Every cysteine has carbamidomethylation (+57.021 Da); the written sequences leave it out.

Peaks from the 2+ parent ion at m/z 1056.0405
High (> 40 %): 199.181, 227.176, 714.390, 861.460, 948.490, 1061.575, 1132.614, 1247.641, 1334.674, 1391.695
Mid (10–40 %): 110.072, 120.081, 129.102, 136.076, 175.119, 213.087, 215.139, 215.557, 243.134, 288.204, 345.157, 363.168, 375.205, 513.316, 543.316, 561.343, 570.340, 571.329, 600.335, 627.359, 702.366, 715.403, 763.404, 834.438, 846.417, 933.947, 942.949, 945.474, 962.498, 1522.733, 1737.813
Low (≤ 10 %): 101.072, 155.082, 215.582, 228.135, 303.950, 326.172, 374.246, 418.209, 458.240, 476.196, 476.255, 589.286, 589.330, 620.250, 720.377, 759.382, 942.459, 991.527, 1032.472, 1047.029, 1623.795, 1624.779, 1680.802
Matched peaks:
175.119: y1 +R
288.204: y2 +L
513.316: y5 +PGA
570.340: y6 +G
627.359: y7 +G
714.390: y8 +S
861.460: y9 +F
948.490: y10 +S
1061.575: y11 +L
1132.614: y12 +A
1247.641: y13 +N(+0.98)
1334.674: y14 +S
1391.695: y15 +G
1522.733: y16 +M
1623.795: y17 +T
1680.802: y18 +G
1737.813: y19 +G
942.949: y20^2 +F
227.176: b2 +LI
374.246: b3 +F
589.330: b6 +GGT
720.377: b7 +M
933.947: y20-H2O^2
571.329: b6-H2O
702.366: b7-H2O
759.382: b8-H2O
846.417: b9-H2O
199.181: a2
561.343: a6
1047.029: precursor-H2O^2
155.082: internal GP
363.168: internal FGGT
375.205: internal IFGG
120.081: immonium F
Assignment: LIFGGTMGSN(+0.98)ALSFSGGPGALR
P(correct): 99%
PTMs: deamidation on N10 | Mass error: +7.0 ppm | Matched intensity: 70% | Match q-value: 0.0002 | Protein: Keratin, type II cytoskeletal 7 (Krt7, Q9DCV7) | Protein positions: 420-441

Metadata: Sample species: Mus musculus. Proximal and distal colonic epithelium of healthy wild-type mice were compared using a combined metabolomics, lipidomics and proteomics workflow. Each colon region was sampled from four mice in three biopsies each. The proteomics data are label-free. The sample: genotype: wild type; health: healthy. Cleavage enzyme: trypsin. Acquired on Q Exactive HF-X with HCD.